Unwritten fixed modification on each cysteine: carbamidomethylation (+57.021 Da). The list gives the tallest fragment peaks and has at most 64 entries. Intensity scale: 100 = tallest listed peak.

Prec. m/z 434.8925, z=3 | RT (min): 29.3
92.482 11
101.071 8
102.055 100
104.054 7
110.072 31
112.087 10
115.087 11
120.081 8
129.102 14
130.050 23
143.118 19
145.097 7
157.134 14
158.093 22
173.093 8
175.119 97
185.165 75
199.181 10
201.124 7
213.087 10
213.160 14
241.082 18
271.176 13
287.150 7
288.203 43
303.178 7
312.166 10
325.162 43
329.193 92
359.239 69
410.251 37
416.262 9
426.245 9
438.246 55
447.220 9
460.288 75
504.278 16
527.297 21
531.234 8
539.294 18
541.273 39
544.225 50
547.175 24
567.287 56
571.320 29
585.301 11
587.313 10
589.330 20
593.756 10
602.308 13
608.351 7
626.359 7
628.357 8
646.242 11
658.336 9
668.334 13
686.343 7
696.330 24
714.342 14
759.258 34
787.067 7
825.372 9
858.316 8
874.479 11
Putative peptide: EGRLEEETALR
Match confidence: 0.99
Mods: none; Error: -1.4 ppm; Explained intensity: 48%; Backbone bonds with an ion: 7 of 10; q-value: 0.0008; From protein: Serine/threonine-protein phosphatase (ppp3ccb, A0A8C4IHB8); Measured neutral mass: 1301.656 Da; Order not fixed by the main ion series: G2-E5
Peak identities: 175.12 is y1, 288.20 is y2, 359.24 is y3, 460.29 is y4, 589.33 is y5, 587.31 is y10²⁺, 585.30 is b5, 714.34 is b6, 158.09 is y1-NH3, 271.18 is y2-NH3, 571.32 is y5-H2O, 325.16 is b3-H2O, 438.25 is b4-H2O, 567.29 is b5-H2O, 696.33 is b6-H2O, 825.37 is b7-H2O, 102.06 is a1, 686.34 is a6, 145.10 is internal TA-CO, 173.09 is internal TA, 112.09 is imm R-NH3

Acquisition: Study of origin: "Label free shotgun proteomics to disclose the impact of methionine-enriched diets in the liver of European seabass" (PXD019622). The origin of the sample is Dicentrarchus labrax. Sample details: material: liver; time: 85 days of feeding. The protein sample was treated with trypsin for digestion. Acquired on Q Exactive.